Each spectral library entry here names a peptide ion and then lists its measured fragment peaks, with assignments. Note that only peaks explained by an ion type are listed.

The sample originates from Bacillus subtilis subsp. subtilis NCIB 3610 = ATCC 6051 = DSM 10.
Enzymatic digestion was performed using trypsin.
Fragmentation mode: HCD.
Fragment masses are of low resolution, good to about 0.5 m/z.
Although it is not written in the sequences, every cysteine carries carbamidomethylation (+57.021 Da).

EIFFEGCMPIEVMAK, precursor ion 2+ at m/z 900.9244
215.22 89 a2
218.15 28 y2
225.10 13 b2-H2O
243.09 88 b2
349.16 56 y3
372.21 39 b3-H2O
390.11 42 b3
448.20 29 y4
519.14 13 b4-H2O
577.24 26 y5
787.30 100 y7
788.36 32 y7 13C
883.42 10 b7
918.45 38 y8
919.48 10 y8 13C
1078.43 19 y9
1135.54 93 y10
1136.65 40 y10 13C
Chance of being right: 0.99

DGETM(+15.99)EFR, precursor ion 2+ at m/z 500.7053
274.02 12 a3
284.11 16 b3-H2O
302.09 25 b3
322.18 65 y2
350.19 30 y5²⁺
385.12 12 b4-H2O
451.08 92 y3
452.22 12 y3 13C
491.61 15 precursor-H2O²⁺
598.15 53 y4
599.05 14 y4 13C
699.26 100 y5
700.25 30 y5 13C
828.31 16 y6
Chance of being right: 0.99